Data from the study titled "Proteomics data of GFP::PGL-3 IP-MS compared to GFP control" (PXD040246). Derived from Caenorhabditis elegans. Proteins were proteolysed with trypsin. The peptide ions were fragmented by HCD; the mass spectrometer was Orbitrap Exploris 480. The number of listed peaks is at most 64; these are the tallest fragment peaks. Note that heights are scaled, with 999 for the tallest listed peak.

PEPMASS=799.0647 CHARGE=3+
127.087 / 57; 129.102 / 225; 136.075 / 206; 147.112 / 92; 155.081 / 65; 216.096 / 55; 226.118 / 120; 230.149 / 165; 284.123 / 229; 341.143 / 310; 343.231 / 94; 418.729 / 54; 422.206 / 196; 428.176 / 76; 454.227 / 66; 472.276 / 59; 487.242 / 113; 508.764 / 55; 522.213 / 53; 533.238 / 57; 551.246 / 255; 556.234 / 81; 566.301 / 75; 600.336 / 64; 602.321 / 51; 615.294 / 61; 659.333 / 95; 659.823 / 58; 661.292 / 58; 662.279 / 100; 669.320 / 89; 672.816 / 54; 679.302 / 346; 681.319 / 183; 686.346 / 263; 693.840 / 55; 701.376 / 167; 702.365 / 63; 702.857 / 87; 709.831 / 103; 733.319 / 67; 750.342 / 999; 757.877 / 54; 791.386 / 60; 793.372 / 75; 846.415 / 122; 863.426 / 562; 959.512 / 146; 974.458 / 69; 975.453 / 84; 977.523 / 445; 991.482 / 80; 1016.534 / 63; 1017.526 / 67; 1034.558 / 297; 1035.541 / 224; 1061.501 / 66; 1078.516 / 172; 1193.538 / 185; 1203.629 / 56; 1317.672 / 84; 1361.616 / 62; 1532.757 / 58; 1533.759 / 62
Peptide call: TKIEQTYLGPADSQLAQEM(ox)QK (high)
Mods: oxidation on M19; Formula: C102H167N27O37S; Monoisotopic mass: 2394.1737 Da; Error: -0.6 ppm; Backbone bonds with an ion: 17 of 20; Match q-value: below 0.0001
Assignments: y1 147.11, y3 422.21, y4 551.25, y5 679.30, y6 750.34, y7 863.43, y8 991.48, y9 1078.52, y10 1193.54, y12 1361.62, y12++ 681.32, y13++ 709.83, b2 230.15, b3 343.23, b4 472.28, b5 600.34, b6 701.38, b8 977.52, b9 1034.56, b10++ 566.30, b12 1317.67, b12++ 659.33, b13++ 702.86, b14 1532.76, y1-H2O 129.10, y4-H2O 533.24, y5-H2O 661.29, y5-NH3 662.28, y6-CH4SO 686.35, y6-NH3 733.32, y7-NH3 846.42, y8-NH3 974.46, y8-H2O++ 487.24, y9-NH3 1061.50, y12-NH3++ 672.82, b8-H2O 959.51, b9-H2O 1016.53, b9-NH3 1017.53, b13-H2O++ 693.84, b14-H2O++ 757.88, internal-GP-CO 127.09, internal-GP 155.08, internal-SQ 216.10, internal-GPA 226.12, internal-PAD 284.12, internal-GPAD 341.14, Y immonium 136.08, b14 13C 1533.76